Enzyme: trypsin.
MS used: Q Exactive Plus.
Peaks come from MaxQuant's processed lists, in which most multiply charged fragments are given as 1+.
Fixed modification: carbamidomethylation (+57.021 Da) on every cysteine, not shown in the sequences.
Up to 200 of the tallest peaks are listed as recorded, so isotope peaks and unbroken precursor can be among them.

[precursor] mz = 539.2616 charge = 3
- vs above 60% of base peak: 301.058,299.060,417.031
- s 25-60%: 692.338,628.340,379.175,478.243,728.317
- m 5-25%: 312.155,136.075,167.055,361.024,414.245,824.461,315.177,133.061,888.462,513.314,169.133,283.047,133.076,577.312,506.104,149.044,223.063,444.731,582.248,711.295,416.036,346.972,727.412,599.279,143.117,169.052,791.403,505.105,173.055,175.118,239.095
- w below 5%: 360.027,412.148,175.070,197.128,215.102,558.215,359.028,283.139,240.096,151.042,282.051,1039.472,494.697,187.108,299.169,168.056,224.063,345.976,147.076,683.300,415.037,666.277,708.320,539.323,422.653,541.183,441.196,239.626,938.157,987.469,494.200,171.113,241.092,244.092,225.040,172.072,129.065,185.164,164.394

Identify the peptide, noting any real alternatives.
  VAQGNEEPVDVVGM(+15.99)R (confidence 0.99)

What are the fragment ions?
692.338: y6, 628.340: y6-CH4SO, 379.175: y3, 478.243: y4, 728.317: b7, 312.155: int. PVD, 414.245: y4-CH4SO, 824.461: y8-CH4SO, 315.177: y3-CH4SO, 888.462: y8, 513.314: y5-CH4SO, 577.312: y5, 444.731: y8²⁺, 582.248: b6-NH3, 711.295: b7-NH3, 727.412: y7-CH4SO, 599.279: b6, 143.117: a2, 791.403: y7, 175.118: y1, 1039.472: b10, 299.169: b3, 441.196: int. EPVD, 239.626: y4²⁺, 171.113: b2

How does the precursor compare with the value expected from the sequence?
By calculation the m/z is 539.2630, which means an error of -2.6 ppm.

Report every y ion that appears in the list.
y1, y3, y4, y5, y6, y7 and y8.